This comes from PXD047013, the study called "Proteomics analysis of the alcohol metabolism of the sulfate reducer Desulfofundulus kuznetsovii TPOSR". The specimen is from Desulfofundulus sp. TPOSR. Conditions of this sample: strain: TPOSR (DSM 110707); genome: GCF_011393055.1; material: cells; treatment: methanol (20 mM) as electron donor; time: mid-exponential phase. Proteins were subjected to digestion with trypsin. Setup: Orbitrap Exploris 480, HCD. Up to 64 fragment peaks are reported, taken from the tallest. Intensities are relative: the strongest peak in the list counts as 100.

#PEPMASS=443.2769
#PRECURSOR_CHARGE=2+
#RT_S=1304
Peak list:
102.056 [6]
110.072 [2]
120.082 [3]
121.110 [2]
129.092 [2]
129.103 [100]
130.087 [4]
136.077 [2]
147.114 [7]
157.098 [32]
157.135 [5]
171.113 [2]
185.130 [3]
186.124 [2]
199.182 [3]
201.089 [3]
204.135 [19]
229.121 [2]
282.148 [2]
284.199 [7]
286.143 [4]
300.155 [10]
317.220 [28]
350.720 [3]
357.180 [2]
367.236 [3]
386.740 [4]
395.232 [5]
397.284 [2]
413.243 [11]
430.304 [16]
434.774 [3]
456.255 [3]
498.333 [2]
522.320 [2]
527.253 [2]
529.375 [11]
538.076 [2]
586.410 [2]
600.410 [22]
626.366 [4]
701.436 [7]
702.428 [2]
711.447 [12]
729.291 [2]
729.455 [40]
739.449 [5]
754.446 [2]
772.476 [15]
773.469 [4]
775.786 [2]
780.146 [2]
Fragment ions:
147.114: y1 +K
204.135: y2 +G
317.220: y3 +I
430.304: y4 +I
529.375: y5 +V
600.410: y6 +A
729.455: y7 +E
157.098: b2 +GV
286.143: b3 +E
357.180: b4 +A
739.449: b8
130.087: y1-NH3
186.124: y2-H2O
711.447: y7-H2O
129.103: a2
171.113: int AV
201.089: int EA
229.121: int VE
282.148: int VEA-H2O
284.199: int AVI
300.155: int VEA
397.284: int AVII
413.243: int EAVI
102.056: imm. E
Top candidate: GVEAVIIGK
Estimated probability: 0.99
Competing matches: none close
Mods: none | Formula: C40H72N10O12 | Calculated monoisotopic mass: 884.5331 Da | Intensity explained: 80% | Neutral mass: 884.539 Da | Termini: one end was not made by the enzyme